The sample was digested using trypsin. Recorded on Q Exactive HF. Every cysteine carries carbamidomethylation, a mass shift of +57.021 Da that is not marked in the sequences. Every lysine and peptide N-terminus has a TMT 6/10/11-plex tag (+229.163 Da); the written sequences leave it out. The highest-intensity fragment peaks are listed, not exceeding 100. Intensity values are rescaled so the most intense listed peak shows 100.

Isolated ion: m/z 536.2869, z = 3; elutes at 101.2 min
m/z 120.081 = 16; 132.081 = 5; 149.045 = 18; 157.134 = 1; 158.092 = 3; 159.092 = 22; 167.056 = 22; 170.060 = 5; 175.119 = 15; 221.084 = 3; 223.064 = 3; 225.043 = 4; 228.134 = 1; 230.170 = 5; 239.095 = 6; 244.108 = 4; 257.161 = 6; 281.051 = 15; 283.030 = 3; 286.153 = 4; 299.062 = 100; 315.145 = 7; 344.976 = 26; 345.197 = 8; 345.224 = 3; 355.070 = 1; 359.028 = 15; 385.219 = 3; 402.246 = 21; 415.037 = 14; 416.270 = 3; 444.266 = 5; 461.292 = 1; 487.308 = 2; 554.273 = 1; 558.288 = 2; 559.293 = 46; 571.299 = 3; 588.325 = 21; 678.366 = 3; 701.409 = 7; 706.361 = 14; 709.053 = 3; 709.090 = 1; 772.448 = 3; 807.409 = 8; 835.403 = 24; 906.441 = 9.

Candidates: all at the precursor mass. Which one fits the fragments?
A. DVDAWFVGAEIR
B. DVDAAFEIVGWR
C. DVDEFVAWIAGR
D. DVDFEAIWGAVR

D fits best.

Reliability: confident, 99%
Marked peaks: 120.08 [immonium F], 158.09 [y1-17], 159.09 [immonium W], 175.12 [y1], 228.13 [int. GAV], 230.17 [cleaved tag], 244.11 [int. WG], 257.16 [y2-17], 286.15 [y5-17^2], 315.15 [int. WGA], 345.20 [b1], 345.22 [y3], 385.22 [y4-17], 402.25 [y4], 416.27 [a2], 444.27 [b2], 559.29 [b3], 571.30 [y5-17], 588.33 [y5], 678.37 [a4], 701.41 [y6], 706.36 [b4], 772.45 [y7], 807.41 [a5], 835.40 [b5], 906.44 [b6]